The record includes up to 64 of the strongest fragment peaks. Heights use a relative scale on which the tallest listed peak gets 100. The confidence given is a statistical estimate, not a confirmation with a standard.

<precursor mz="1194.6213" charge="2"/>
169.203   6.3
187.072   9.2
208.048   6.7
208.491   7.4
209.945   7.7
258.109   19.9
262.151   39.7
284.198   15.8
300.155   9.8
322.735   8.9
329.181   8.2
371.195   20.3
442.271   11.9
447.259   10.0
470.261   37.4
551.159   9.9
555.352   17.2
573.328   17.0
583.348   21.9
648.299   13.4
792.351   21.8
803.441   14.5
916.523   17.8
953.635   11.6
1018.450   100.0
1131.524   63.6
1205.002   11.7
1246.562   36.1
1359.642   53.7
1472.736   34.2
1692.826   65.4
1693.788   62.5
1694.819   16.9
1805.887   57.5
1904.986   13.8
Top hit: LIGEAVLGYILDLPESGPSSDSR (99%)
Mass error: +2.5 ppm
Share of listed intensity explained: 72%
Bond coverage: 12 of 22
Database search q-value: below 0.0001
Neutral mass: 2387.228 Da
Order not fixed by the main ion series: L1-G3, E4-A5, G8-Y9, P14-E15, S16-G17, P18-D21, S22-R23
Peak annotations: 187.072: internal GE | 258.109: internal GEA | 262.151: y2 | 284.198: b3 | 300.155: internal IGE | 371.195: internal IGEA | 555.352: a6 | 583.348: b6 | 648.299: y6 | 792.351: y8 | 916.523: b9 | 1018.450: y10 | 1131.524: y11 | 1246.562: y12 | 1359.642: y13 | 1472.736: y14 | 1692.826: y16 | 1805.887: y17 | 1904.986: y18

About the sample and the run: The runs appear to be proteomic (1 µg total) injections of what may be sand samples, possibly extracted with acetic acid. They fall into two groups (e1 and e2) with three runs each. Proteins were proteolysed with trypsin. The spectra were recorded with HCD fragmentation.